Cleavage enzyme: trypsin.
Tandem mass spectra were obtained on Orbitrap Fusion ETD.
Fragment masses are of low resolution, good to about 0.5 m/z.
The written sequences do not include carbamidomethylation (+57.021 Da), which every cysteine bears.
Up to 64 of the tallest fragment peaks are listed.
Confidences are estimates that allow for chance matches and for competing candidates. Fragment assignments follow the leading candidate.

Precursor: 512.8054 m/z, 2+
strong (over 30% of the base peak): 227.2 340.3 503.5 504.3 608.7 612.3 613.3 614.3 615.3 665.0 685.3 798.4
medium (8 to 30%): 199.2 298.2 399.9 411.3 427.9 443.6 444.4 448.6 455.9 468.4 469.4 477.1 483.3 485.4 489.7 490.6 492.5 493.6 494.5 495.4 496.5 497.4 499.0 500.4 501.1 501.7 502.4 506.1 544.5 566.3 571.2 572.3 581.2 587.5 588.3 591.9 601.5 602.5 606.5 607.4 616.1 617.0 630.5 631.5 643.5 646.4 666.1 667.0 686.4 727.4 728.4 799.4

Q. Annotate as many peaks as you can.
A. y6 at 588.3; y7 +P at 685.3; y8 +L at 798.4; y8²⁺ at 399.9; b2 +II at 227.2; b3 +L at 340.3; b5 +PE at 566.3; y6-NH3 at 571.2; a2 at 199.2; parent-H2O²⁺ at 503.5; y7 iso1 at 686.4; y8 iso1 at 799.4

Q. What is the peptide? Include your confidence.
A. IILPESAPGK [95%]